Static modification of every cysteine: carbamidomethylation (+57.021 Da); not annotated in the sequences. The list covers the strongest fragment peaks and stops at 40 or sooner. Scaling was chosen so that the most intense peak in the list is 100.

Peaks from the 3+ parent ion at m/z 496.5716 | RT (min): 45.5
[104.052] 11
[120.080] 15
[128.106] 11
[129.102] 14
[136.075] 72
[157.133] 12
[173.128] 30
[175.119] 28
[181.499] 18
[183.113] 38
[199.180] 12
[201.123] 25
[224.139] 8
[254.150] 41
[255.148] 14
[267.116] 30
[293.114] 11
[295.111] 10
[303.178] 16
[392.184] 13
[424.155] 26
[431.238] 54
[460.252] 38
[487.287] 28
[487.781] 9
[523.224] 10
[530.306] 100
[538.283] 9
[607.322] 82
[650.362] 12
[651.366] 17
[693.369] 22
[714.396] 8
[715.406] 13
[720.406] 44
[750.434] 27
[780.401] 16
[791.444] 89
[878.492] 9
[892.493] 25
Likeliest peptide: MYEVANSYVQQR (confidence 99%)
Modifications: none; Molecular formula: C64H98N18O21S; Error: +3.7 ppm; Matched intensity: 38%; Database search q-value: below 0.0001; Observed mass: 1486.693 Da
Matched peaks:
Imm-M 104.052
Imm-Y 136.075
y1 175.119
a2 267.116
b2 295.111
y2 303.178
internal YEV 392.184
b3 424.155
y3 431.238
b4 523.224
y4 530.306
y5 693.369
y6 780.401
Probable co-eluting peptide: VTALFTSPR (2+), giving b2 201.123, y4 460.252, y5 607.322, y6 720.406, y7 791.444, y8 892.493

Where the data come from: The material is from Toxoplasma gondii ME49. Experimental condition: strain: ME49; extract: in-gel tryptic digest. Enzyme: trypsin. Mass spectrometer: Orbitrap Eclipse.